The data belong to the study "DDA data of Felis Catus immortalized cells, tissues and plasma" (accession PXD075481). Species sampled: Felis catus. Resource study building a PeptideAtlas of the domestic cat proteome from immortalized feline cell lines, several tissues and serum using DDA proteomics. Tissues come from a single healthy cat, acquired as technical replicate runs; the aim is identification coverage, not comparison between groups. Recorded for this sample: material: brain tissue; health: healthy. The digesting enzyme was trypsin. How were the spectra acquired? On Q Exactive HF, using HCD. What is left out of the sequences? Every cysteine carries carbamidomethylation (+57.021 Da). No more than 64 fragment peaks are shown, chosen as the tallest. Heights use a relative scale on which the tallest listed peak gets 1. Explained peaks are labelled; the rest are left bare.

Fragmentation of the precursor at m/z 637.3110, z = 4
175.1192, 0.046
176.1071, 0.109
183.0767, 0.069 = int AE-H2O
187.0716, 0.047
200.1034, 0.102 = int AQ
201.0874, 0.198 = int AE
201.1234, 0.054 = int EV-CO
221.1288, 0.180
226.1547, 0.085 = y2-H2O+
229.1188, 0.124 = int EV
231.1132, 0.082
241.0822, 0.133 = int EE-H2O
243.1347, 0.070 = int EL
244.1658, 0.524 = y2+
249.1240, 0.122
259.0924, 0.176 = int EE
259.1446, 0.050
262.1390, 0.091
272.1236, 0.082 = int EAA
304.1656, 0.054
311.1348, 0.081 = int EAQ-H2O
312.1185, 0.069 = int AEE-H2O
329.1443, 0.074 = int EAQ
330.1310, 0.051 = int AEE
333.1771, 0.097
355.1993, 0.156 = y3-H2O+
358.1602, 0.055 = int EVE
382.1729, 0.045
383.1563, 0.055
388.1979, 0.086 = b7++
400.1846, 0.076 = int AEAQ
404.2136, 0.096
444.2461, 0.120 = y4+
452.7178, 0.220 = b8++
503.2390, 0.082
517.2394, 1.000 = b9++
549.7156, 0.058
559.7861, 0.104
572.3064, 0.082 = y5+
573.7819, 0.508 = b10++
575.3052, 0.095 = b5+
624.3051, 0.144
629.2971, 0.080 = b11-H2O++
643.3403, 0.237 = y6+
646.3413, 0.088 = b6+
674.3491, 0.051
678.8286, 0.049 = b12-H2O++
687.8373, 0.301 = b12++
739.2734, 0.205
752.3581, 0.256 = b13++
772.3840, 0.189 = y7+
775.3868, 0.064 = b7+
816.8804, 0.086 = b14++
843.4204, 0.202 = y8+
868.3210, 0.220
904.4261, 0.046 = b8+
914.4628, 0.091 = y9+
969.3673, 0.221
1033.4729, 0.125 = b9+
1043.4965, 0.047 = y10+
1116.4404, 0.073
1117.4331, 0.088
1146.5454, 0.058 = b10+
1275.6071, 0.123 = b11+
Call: RPSPHAEEELEVEEAAEAQAEPK
Posterior probability: 99%
Calculated mass: 2545.1932 Da | Source protein: Microtubule-associated protein (MAP2, A0ABI7YUH5) | Species: Felis catus | Order taken from the database: R1-H5, A20-E21, P22-K23